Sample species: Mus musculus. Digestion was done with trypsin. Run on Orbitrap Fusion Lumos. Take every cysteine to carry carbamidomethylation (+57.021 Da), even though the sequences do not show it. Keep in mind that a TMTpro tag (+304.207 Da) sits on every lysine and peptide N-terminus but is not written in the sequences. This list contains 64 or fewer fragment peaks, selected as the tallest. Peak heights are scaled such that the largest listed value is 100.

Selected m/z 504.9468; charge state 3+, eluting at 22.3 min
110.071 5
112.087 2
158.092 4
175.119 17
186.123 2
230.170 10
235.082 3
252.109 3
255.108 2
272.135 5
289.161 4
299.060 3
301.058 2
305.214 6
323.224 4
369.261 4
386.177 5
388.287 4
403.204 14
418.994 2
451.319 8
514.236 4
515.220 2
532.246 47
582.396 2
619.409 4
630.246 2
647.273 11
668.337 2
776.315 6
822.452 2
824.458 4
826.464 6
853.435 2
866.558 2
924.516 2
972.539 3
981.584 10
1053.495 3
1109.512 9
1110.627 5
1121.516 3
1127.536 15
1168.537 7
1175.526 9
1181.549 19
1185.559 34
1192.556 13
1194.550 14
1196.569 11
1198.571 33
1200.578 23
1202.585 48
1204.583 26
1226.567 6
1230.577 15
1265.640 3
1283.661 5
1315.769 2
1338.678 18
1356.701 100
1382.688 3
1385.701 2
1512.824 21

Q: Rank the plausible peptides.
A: KEDENNR (prob. 99%)

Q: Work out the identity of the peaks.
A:
532.246  y4
1512.824  p
175.119  y1
403.204  y3
647.273  y5
981.584  b3
305.214  tag ion
776.315  y6
272.135  y2-NH3
1110.627  b4
386.177  y3-NH3
289.161  y2
514.236  y4-H2O
369.261  b1²⁺
158.092  y1-NH3
866.558  b2
515.220  y4-NH3
112.087  Imm-R-NH3
630.246  y5-NH3